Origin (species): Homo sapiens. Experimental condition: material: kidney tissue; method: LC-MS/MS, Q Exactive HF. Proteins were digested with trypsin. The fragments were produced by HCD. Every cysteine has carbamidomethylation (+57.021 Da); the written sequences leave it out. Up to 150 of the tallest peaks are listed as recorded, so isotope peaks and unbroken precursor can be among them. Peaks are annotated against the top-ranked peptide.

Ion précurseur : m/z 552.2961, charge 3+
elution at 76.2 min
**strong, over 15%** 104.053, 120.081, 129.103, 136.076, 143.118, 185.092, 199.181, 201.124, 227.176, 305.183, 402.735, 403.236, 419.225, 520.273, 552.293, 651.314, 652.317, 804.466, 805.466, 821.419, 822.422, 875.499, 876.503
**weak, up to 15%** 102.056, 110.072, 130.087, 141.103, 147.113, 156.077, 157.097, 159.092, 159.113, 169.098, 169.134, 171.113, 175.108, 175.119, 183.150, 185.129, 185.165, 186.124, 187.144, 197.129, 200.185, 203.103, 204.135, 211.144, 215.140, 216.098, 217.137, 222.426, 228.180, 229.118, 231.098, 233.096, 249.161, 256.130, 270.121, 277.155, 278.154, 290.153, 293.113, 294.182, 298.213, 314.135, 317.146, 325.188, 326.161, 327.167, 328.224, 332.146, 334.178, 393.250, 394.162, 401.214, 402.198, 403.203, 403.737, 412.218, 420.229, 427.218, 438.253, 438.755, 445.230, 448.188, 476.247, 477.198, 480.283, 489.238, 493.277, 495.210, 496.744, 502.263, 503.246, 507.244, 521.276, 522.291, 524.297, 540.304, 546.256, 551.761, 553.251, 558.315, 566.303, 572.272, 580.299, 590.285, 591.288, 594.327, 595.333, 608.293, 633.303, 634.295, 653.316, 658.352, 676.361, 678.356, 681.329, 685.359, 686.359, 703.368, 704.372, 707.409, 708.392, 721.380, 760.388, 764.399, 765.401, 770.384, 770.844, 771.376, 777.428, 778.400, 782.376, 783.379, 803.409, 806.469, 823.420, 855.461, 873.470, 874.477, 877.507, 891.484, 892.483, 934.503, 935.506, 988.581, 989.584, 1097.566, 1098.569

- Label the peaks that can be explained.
  147.11 y1 +K, 204.14 y2 +G, 305.18 y3 +T, 419.23 y4 +N, 520.27 y5 +T, 651.31 y6 +M, 326.16 y6++, 764.40 y7 +I, 821.42 y8 +G, 934.50 y9 +L, 1097.57 y10 +Y, 227.18 b2 +LL, 328.22 b3 +T, 558.32 b5 +TE, 721.38 b6 +Y, 891.48 b8 +LG, 129.10 y1-H2O, 130.09 y1-NH3, 186.12 y2-H2O, 401.21 y4-H2O, 402.20 y4-NH3, 502.26 y5-H2O, 503.25 y5-NH3, 633.30 y6-H2O, 803.41 y8-H2O, 540.30 b5-H2O, 703.37 b6-H2O, 873.47 b8-H2O, 199.18 a2, 552.29 prec+++, 143.12 int LG-CO, 171.11 int LG, 175.11 int TT-CO, 185.09 int TT-H2O, 187.14 int LT-CO, 197.13 int LT-H2O, 203.10 int TT, 215.14 int LT, 216.10 int TN, 231.10 int TE, 233.10 int MT, 249.16 int YL-CO, 277.16 int YL, 293.11 int EY, 314.14 int TTE-H2O, 317.15 int TNT, 332.15 int TTE, 334.18 int YLG, 394.16 int TEY, 403.20 int GIMT, 445.23 int LTTE, 448.19 int MTNT, 495.21 int TTEY, 507.24 int TEYL, 102.06 Imm-E, 104.05 Imm-M, 136.08 Imm-Y, 200.19 a2 13C, 228.18 b2 13C, 420.23 y4 13C, 521.28 y5 13C, 652.32 y6 13C, 653.32 y6 13C2, 704.37 b6-H2O 13C, 765.40 y7 13C, 822.42 y8 13C, 823.42 y8 13C2, 874.48 b8-H2O 13C, 892.48 b8 13C, 935.51 y9 13C, 1098.57 y10 13C

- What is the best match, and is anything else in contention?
  LLTTEYLGIMTNTGK (confidence 0.99)

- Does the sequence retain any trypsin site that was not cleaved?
  There are none.